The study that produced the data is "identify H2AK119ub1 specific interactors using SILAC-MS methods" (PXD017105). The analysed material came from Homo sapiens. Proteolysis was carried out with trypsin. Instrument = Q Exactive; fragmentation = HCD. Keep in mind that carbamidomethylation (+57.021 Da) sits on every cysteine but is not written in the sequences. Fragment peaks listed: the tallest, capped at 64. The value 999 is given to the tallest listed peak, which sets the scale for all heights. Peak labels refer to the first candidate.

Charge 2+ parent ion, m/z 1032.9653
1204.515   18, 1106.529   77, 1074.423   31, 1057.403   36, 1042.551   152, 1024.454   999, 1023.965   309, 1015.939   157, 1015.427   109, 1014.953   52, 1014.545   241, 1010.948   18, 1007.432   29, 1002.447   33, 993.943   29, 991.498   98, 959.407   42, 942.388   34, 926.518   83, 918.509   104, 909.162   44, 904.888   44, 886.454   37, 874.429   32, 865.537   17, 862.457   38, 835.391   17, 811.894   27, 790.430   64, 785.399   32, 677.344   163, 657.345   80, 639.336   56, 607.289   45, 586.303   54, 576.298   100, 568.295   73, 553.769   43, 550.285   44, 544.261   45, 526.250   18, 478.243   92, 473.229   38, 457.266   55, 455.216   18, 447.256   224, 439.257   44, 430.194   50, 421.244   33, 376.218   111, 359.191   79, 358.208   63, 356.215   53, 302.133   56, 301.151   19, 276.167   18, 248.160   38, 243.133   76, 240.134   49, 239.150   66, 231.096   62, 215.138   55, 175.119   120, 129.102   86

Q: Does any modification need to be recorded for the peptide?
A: No, there is none to report.

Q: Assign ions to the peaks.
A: y1+ +R at 175.12, y2+ +T at 276.17, y4+ +AM at 478.24, y5+ +E at 607.29, y7+ +VR at 862.46, y8+ +E at 991.50, y9+ +D at 1106.53, y9++ at 553.77, y15++ at 904.89, b8+ at 959.41, b9+ +D at 1074.42, y10-NH3+ at 1204.52, b2-H2O+ at 239.15, b2-NH3+ at 240.13, b8-NH3+ at 942.39, b9-NH3+ at 1057.40, precursor-H2O++ at 1023.97, precursor-NH3++ at 1024.45

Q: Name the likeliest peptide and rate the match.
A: QKNTNEEDDEVREAMTR
Probability: 99%
Alternatives: none